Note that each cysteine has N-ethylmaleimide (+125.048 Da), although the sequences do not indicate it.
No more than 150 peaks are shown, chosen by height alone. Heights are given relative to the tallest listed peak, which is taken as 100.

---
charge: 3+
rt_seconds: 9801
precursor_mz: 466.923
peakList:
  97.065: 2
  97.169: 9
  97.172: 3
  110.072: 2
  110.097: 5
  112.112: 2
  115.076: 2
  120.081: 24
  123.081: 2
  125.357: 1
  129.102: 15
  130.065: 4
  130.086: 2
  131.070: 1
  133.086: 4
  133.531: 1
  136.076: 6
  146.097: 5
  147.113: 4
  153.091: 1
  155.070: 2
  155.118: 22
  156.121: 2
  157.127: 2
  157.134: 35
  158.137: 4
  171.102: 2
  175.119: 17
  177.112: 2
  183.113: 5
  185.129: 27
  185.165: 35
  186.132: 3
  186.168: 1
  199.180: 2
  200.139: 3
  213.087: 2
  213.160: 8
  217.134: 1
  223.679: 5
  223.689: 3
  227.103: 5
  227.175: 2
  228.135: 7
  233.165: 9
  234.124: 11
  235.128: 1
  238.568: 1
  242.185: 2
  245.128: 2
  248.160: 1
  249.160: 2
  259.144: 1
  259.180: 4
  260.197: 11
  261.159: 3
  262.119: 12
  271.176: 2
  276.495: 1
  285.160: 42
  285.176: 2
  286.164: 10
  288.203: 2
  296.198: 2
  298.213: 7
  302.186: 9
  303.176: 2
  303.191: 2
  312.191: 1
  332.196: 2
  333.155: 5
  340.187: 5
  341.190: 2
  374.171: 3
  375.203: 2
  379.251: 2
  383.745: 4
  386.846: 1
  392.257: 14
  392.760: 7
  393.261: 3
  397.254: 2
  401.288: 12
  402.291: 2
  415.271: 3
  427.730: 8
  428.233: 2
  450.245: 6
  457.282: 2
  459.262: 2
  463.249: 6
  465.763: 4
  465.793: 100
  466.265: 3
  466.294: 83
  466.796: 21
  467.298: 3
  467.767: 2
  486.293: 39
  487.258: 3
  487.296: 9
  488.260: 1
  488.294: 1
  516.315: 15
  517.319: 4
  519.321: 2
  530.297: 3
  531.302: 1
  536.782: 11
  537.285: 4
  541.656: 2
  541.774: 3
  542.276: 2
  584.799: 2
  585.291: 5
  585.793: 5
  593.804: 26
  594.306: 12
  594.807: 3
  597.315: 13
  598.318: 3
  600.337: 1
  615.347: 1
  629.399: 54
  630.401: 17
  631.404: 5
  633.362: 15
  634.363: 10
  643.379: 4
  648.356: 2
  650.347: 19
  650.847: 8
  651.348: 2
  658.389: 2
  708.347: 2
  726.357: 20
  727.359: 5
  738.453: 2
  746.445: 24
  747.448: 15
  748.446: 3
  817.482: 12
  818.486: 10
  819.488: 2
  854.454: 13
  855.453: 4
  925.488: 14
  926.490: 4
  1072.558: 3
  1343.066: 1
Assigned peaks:
175.119: y1 +R
303.176: y2 +Q
450.245: y3 +F
597.315: y4 +F
726.357: y5 +E
854.454: y6 +K
427.730: y6²⁺
925.488: y7 +A
463.249: y7²⁺
1072.558: y8 +F
536.782: y8²⁺
593.804: y9²⁺ +N
650.347: y10²⁺ +L
213.160: b2 +VL
708.347: y5-H2O
584.799: y9-H2O²⁺
585.291: y9-NH3²⁺
185.165: a2
333.155: internal NFA
375.203: internal LNF
120.081: imm F
186.168: a2+i
428.233: y6²⁺+i
537.285: y8²⁺+i
585.793: y9-NH3²⁺+i
594.306: y9²⁺+i
594.807: y9²⁺+2i
598.318: y4+i
650.847: y10²⁺+i
651.348: y10²⁺+2i
727.359: y5+i
855.453: y6+i
926.490: y7+i
Sequence: VLNFAKEFFQR
Est. probability: 99%
Modifications: none | Chemical formula: C67H99N17O16 | Calculated mass: 1397.7456 Da | Cleavages seen: 10 of 10 | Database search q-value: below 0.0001 | From protein: Insulin-degrading enzyme (Ide, P22817) | Organism: Drosophila melanogaster | Stretches of unproven order: none
Probable second peptide in the scan: LALFPEIK/2 at m/z 465.79, with y1 147.113, b2 185.129, y2 260.197, b3 298.213, y4 486.293, y5 633.362, y6 746.445, y7 817.482

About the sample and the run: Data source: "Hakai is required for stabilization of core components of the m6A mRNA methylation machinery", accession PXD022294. The material is from Drosophila melanogaster. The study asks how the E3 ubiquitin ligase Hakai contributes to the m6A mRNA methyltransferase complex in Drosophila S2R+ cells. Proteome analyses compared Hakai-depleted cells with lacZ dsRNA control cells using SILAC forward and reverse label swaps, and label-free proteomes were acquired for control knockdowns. The proteins underwent trypsin digestion. Spectra were recorded on Q Exactive Plus using HCD fragmentation.